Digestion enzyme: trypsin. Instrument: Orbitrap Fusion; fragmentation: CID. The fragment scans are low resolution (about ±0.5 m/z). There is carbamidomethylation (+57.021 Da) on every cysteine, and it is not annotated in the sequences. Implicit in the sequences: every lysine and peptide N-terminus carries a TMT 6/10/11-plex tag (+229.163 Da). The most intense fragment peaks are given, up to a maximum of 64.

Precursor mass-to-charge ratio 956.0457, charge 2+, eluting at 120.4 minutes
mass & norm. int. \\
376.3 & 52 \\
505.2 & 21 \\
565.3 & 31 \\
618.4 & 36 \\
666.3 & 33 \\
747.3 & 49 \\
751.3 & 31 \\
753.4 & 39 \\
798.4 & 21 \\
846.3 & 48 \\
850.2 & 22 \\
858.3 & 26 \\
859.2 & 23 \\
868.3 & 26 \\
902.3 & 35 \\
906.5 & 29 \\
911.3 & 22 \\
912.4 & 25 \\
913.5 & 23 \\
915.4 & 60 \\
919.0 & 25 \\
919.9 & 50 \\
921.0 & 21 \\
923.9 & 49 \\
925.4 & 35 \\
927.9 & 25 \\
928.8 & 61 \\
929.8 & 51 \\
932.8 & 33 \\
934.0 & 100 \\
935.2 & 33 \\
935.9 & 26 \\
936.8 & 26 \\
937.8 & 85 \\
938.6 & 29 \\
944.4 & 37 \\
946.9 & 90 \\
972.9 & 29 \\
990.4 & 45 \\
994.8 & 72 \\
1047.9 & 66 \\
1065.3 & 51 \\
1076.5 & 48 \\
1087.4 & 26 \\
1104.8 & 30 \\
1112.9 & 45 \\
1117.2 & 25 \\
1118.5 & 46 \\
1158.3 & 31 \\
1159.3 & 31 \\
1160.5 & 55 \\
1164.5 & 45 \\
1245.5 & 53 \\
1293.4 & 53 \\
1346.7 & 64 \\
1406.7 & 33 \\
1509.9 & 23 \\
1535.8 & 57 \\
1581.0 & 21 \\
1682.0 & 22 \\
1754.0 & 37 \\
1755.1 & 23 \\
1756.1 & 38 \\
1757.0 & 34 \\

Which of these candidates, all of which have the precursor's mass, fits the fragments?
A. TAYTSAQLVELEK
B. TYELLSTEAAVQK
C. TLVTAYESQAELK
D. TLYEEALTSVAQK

The answer is TAYTSAQLVELEK, option A. Compare the matched b and y ions: 19 for A, 4 for B, 5 for C and 4 for D.

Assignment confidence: 0.99
Peak labels:
376.3  y1
505.2  y2
565.3  b3
618.4  y3
666.3  b4
747.3  y4
753.4  b5
846.3  y5
946.9  prec-H2O^2+
1065.3  b8
1087.4  y7
1158.3  y8
1164.5  b9
1245.5  y9
1293.4  b10
1346.7  y10
1406.7  b11
1509.9  y11
1535.8  b12
1581.0  y12